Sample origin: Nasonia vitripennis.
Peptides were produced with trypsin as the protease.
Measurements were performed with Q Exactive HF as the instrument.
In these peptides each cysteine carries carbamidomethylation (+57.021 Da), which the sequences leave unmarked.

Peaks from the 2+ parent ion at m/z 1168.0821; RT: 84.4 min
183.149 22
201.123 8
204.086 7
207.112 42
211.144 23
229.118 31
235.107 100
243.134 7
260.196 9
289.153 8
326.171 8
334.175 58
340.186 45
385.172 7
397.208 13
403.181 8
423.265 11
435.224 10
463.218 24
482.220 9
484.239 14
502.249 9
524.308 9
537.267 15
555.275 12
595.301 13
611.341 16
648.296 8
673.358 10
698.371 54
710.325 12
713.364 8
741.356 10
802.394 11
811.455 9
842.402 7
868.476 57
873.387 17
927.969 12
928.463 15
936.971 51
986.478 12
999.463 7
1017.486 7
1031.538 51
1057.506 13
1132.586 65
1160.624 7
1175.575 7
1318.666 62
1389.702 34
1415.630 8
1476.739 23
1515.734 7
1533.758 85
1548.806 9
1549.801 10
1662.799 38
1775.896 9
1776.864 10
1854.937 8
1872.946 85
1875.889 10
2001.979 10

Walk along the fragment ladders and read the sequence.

Converting the precursor at m/z 1168.0821 (2+) to neutral mass gives 2334.150 Da.

y-ion series, C-terminus onward, starting at 19.018 (water plus a proton):
y2 260.196: +241.178 = a gap that fits K + L/I (order open)
y4 524.308: +264.112 = a gap that fits T + Y (order open)
y5 611.341: +87.033 = S
y6 698.371: +87.030 = S
y7 811.455: +113.084 = L/I
y8 868.476: +57.021 = G
y9 1031.538: +163.062 = Y
y10 1132.586: +101.048 = T
y11 1318.666: +186.080 = W
y12 1389.702: +71.036 = A
y13 1476.739: +87.037 = S
y14 1533.758: +57.019 = G
y15 1662.799: +129.041 = E
y16 1775.896: +113.097 = L/I
y17 1872.946: +97.050 = P
y18 2001.979: +129.033 = E
Between the last y ion and the whole peptide (MH+): 333.18 = a gap, left open

In the b series, reading runs from the N-terminus and begins at a proton (1.007):
b2 235.107: +234.100 = a gap that fits A + Y, or F + S, or H + P (order open)
b3 334.175: +99.068 = V
b4 463.218: +129.043 = E
b6 673.358: +210.140 = a gap that fits L/I + P (order open)
b7 802.394: +129.036 = E
b? 1017.486: +215.092 = a gap that fits N + T, or Q + S (order open)

Putting the steps together: <234.100>VEPLEGSAWTYGLSS<264.112><241.178>. This is not a full sequence. Each L may be isoleucine.

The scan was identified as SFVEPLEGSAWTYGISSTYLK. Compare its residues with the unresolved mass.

234.100: SF, 234.100 by calculation
264.112: TY, 264.111 by calculation
241.178: LK, 241.179 by calculation
Whole peptide: calculated 2334.142 Da, measured 2334.150.

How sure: secure
Peak identities: y2+ = 260.196, y4+ = 524.308, y5+ = 611.341, y6+ = 698.371, y7+ = 811.455, y8+ = 868.476, y9+ = 1031.538, y10+ = 1132.586, y11+ = 1318.666, y12+ = 1389.702, y13+ = 1476.739, y14+ = 1533.758, y15+ = 1662.799, y16+ = 1775.896, y17+ = 1872.946, y17++ = 936.971, y18+ = 2001.979, b2+ = 235.107, b3+ = 334.175, b4+ = 463.218, b6+ = 673.358, b7+ = 802.394, b10+ = 1017.486, y14-H2O+ = 1515.734, y17-H2O+ = 1854.937, y17-H2O++ = 927.969, y17-NH3++ = 928.463, a2+ = 207.112, a4+ = 435.224, int PL-CO = 183.149, int IS = 201.123, int PL = 211.144, int VE = 229.118, int LE = 243.134, int VEP = 326.171, int EPL = 340.186, int PLEG = 397.208, int PLEGS = 484.239, int PLEGSA = 555.275